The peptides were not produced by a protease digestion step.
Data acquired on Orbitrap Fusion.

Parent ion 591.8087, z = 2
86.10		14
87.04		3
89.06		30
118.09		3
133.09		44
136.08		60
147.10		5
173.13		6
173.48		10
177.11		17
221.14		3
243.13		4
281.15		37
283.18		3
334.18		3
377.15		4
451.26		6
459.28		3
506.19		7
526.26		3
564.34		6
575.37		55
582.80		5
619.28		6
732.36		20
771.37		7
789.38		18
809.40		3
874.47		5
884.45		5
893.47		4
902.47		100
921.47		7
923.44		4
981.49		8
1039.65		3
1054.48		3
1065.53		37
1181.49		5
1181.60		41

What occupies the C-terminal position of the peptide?
V = valine.

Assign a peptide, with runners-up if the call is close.
TM(+15.99)QELIGLYV, very strong, 99%

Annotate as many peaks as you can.
mz,ion
86.10,imm(L/I)
118.09,y_1+
136.08,imm(Y)
243.13,internal-EL
281.15,y_2+
334.18,internal-GLY
377.15,b_3+
451.26,y_4+
506.19,b_4+
564.34,y_5+
582.80,parent-H2O++
619.28,b_5+
732.36,b_6+
771.37,b_7-H2O+
789.38,b_7+
874.47,a_8+
884.45,b_8-H2O+
902.47,b_8+
1065.53,b_9+

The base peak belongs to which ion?
m/z 902.47 is identified as b_8+, representing the first 8 residues (TMQELIGL), charge 1+.

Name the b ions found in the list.
b3, b4, b5, b6, b7, b8 and b9.